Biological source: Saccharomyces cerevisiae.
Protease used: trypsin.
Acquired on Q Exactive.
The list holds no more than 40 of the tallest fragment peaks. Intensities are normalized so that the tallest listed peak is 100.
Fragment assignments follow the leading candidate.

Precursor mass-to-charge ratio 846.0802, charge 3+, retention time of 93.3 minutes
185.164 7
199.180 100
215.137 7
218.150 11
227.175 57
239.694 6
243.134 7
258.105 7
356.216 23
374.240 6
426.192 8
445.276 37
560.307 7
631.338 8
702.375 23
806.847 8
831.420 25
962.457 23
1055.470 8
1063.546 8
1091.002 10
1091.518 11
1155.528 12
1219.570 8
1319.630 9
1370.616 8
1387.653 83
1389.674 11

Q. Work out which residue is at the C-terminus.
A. K, that is, lysine.

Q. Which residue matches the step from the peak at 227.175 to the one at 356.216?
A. A difference of 129.041 is observed; it matches glutamate (E), residue mass 129.043.

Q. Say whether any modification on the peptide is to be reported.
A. Negative.

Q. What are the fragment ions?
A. 199.180 is a_2+; 1387.653 is y_14+; 227.175 is b_2+; 445.276 is y_5+; 831.420 is y_9+; 702.375 is y_8+; 962.457 is y_10+; 356.216 is b_3+; 1155.528 is y_22++; 218.150 is y_2+; 1091.002 is y_21++; 1370.616 is y_14-NH3+; 1219.570 is y_12+; 631.338 is y_7+; 215.137 is int LE-CO; 560.307 is y_6+; 258.105 is int EQ; 243.134 is int LE; 374.240 is y_4+

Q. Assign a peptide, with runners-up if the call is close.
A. ILEANTTDYKPAEQMEAADAGVAK
Conf.: 99%

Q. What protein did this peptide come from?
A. Serine/threonine-protein kinase TOR1 (TOR1, P35169), residues 1187 to 1210.

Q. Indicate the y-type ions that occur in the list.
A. y2, y4, y5, y6, y7, y8, y9, y10, y12, y14, y21 and y22.

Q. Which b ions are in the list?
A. b2 and b3.